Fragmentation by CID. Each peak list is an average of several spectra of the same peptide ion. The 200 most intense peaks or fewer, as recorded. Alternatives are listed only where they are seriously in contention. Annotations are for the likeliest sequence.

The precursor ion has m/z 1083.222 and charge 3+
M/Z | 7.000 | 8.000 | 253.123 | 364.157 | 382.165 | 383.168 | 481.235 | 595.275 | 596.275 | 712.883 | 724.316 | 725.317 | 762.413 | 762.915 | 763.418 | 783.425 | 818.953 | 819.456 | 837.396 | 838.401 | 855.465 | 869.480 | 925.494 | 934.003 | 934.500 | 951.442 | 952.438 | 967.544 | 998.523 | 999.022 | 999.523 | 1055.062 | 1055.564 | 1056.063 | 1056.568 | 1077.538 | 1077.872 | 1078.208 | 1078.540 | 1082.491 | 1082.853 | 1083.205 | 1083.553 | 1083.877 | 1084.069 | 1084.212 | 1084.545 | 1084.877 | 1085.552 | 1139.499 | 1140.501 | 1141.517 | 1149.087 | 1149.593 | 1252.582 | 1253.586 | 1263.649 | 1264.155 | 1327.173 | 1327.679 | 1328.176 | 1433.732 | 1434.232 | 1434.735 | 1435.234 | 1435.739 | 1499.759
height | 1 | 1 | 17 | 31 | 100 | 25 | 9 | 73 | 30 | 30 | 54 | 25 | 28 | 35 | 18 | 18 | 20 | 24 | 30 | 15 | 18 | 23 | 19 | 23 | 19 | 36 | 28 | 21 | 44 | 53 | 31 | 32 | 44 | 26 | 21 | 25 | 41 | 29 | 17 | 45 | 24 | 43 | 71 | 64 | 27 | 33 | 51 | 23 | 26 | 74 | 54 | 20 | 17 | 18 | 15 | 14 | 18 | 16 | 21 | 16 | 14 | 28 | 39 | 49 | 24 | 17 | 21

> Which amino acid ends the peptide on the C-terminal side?
Histidine, written H.

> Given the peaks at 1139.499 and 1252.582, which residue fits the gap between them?
Subtraction gives 113.083, which matches the residue mass of leucine or isoleucine (L/I) (113.084).

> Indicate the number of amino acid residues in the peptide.
A total of 30 residues.

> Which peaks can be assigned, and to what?
253.12: y2 +PH | 382.17: y3 +E | 481.24: y4 +V | 595.28: y5 +N | 724.32: y6 +E | 837.40: y7 +L | 951.44: y8 +N | 1139.50: y10 +GM | 1252.58: y11 +L | 783.43: b7 | 967.54: b9 +AI | 712.88: b14++ | 762.41: b15++ +V | 818.95: b16++ +I | 869.48: b17++ +T | 934.00: b18++ +E | 998.52: b19++ +E | 1055.06: b20++ +L | 1149.09: b22++ +GM | 1327.17: b25++ +NLE | 1433.73: b27++ +NV | 364.16: y3-H2O | 925.49: b18-NH3++ | 1077.54: parent-NH3+++ | 1083.21: parent+++ | 383.17: y3 13C | 596.28: y5 13C | 725.32: y6 13C | 762.92: b15++ 13C | 763.42: b15++ 13C2 | 819.46: b16++ 13C | 838.40: y7 13C | 934.50: b18++ 13C | 952.44: y8 13C | 999.02: b19++ 13C | 999.52: b19++ 13C2 | 1055.56: b20++ 13C | 1056.06: b20++ 13C2 | 1056.57: b20++ 13C3 | 1077.87: parent-NH3+++ 13C | 1078.21: parent-NH3+++ 13C2 | 1078.54: parent-NH3+++ 13C3 | 1083.55: parent+++ 13C | 1083.88: parent+++ 13C2 | 1084.21: parent+++ 13C3 | 1140.50: y10 13C | 1141.52: y10 13C2 | 1149.59: b22++ 13C | 1253.59: y11 13C | 1327.68: b25++ 13C | 1328.18: b25++ 13C2 | 1434.23: b27++ 13C | 1434.74: b27++ 13C2 | 1435.23: b27++ 13C3

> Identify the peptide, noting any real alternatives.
{"KANLQDLAILTGGEVITEELGMNLENVEPH": "99%"}

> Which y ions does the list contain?
y2, y3, y4, y5, y6, y7, y8, y10 and y11.

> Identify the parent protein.
Chaperonin CPN60-2, mitochondrial (CPN60II, Q43298), residues 319 to 348.